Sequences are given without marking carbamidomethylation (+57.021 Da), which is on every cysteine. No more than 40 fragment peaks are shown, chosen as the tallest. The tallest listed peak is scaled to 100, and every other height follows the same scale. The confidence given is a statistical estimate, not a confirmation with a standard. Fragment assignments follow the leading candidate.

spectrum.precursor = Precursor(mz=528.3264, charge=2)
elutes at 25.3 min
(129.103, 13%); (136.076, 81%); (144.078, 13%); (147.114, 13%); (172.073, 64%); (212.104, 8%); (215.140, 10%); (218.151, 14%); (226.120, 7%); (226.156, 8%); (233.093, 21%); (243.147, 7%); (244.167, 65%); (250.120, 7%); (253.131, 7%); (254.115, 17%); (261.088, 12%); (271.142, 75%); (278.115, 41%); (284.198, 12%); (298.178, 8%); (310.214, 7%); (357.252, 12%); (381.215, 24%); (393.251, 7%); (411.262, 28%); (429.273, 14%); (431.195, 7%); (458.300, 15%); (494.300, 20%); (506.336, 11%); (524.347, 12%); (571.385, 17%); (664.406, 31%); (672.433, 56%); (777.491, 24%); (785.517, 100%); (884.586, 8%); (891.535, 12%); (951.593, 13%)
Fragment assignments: y1 +K = 147.114, y2 +P = 244.167, y3 +L = 357.252, y4 +T = 458.300, y5 +I = 571.385, y6 +T = 672.433, y7 +L = 785.517, y8 +V = 884.586, b2 +NG = 172.073, b3 +V = 271.142, y1-H2O = 129.103, y2-H2O = 226.156, b3-H2O = 253.131, b3-NH3 = 254.115, b9-H2O = 891.535, a2 = 144.078, a3 = 243.147, internal LT = 215.140, internal LTIT = 429.273
Candidate: NGVLTITLPK
Estimated probability: 99%
Chemical formula: C48H86N12O14 | Mass error: -0.4 ppm | Bond coverage: 8 of 9 | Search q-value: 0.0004
Apparently also in the isolation window: YNLGILYAK (2+), giving y2 = 218.151, b2 = 278.115, y3 = 381.215, y4 = 494.300, y6 = 664.406, y7 = 777.491

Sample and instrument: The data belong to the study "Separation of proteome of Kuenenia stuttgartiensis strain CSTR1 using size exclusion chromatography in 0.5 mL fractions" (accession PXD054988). This sample is of Candidatus Kuenenia stuttgartensis origin. The sample was digested using trypsin. The fragmentation method was HCD, and the measurements were made on Orbitrap Fusion.